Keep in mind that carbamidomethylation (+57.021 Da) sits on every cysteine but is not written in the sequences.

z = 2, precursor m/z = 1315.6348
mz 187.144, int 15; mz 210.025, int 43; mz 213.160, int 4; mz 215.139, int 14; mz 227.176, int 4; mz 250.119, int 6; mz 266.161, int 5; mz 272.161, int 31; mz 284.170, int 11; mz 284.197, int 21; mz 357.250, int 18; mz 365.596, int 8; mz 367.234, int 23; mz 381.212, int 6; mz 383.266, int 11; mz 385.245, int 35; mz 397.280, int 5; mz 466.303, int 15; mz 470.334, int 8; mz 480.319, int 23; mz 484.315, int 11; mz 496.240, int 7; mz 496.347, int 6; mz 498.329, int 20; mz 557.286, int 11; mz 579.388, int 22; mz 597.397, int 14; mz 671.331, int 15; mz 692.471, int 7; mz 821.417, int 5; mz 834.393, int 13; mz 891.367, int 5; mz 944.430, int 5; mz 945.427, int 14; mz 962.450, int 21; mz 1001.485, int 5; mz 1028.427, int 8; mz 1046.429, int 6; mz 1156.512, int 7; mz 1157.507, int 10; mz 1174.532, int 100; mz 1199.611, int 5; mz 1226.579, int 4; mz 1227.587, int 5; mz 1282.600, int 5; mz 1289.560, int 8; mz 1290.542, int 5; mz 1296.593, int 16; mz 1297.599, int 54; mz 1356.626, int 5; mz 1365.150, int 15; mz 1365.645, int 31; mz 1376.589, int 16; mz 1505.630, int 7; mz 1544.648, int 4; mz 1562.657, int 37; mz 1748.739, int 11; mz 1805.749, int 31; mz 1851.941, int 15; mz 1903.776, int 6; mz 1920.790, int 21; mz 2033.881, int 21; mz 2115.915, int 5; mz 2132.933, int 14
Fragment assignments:
y2: 284.170
y4: 557.286
y5: 671.331
y6: 834.393
y7: 962.450
y9: 1174.532
y10: 1289.560
y11: 1376.589
y12: 1505.630
y13: 1562.657
y14: 1748.739
y15: 1805.749
y16: 1920.790
y17: 2033.881
y18: 2132.933
b2: 215.139
b3: 272.161
b4: 385.245
b5: 498.329
b6: 597.397
y2-H2O: 266.161
y7-NH3: 945.427
y9-H2O: 1156.512
y9-NH3: 1157.507
y13-H2O: 1544.648
y18-NH3: 2115.915
b4-H2O: 367.234
b5-H2O: 480.319
b6-H2O: 579.388
b7-H2O: 692.471
a2: 187.144
a4: 357.250
a5: 470.334
int. IV: 213.160
int. LI: 227.176
int. IGL: 284.197
int. GLIV: 383.266
int. IGLI: 397.280
Candidates:
- TIGLIVLDGWGESDPDQYNCIHK, 0.99
Modified residues: only the fixed ones
Elemental formula: C116H176N30O38S
Matched intensity: 69%
Bonds covered: 18 of 22
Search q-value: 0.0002
Neutral mass: 2629.255 Da
Stretches of unproven order: T1-I2, P15-D16, C20-I21, H22-K23

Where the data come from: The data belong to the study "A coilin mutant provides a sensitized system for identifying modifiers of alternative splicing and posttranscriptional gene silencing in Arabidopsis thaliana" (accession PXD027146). The sample comes from Arabidopsis thaliana. Sample conditions: strain: Col-0; material: seedlings; time: 2 weeks old. Enzymatic digestion was performed using trypsin. Instrument: Q Exactive; fragmentation: HCD.